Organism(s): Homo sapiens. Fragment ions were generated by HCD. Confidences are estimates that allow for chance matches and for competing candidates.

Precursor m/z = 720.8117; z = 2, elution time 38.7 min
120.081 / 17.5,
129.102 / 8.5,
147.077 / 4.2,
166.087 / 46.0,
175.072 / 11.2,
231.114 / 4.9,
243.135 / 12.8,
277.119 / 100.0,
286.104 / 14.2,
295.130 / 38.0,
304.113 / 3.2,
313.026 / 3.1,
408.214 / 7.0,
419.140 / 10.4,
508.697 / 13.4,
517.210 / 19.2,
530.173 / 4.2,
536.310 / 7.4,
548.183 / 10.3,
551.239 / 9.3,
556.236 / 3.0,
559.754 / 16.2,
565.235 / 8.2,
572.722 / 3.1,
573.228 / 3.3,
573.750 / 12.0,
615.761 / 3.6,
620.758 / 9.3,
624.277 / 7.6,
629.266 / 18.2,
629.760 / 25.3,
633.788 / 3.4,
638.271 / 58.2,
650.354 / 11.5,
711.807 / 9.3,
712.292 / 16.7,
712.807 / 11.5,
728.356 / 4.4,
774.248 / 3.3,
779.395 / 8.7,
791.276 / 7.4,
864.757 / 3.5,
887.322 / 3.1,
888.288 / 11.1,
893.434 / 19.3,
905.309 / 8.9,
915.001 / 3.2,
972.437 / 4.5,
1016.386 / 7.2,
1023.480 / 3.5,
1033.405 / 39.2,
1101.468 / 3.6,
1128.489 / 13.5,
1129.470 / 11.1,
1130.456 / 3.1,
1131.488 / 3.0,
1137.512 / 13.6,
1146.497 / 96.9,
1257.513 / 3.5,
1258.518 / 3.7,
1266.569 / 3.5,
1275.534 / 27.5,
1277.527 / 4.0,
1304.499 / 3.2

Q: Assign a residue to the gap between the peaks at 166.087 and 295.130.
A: A gap of 129.043 fits glutamate (E), residue mass 129.043.

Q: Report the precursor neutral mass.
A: It is 1439.609 Da, since (m/z − 1.00728) × 2 gives that value.

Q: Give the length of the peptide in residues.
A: 12 residues.

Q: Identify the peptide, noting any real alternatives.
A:
* SSEDENENKIEF (prob. 99%)

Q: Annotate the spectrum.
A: y1 166.087, y2 295.130, y3 408.214, y4 536.310, y5 650.354, y6 779.395, y7 893.434, y9 1137.512, y10 1266.569, y10^2 633.788, b2 175.072, b3 304.113, b4 419.140, b5 548.183, b7 791.276, b8 905.309, b9 1033.405, b9^2 517.210, b10 1146.497, b10^2 573.750, b11 1275.534, b11^2 638.271, y2-H2O 277.119, b3-H2O 286.104, b5-H2O 530.173, b7-NH3 774.248, b8-NH3 888.288, b9-NH3 1016.386, b9-NH3^2 508.697, b10-H2O 1128.489, b10-NH3 1129.470, b10-NH3^2 565.235, b11-H2O 1257.513, b11-NH3 1258.518, b11-H2O^2 629.266, b11-NH3^2 629.760, a2 147.077, prec-H2O^2 711.807, prec-NH3^2 712.292, internal IE 243.135, Imm-F 120.081

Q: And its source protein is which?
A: BTB/POZ domain-containing protein KCTD3 (KCTD3, Q9Y597), residues 742 to 753.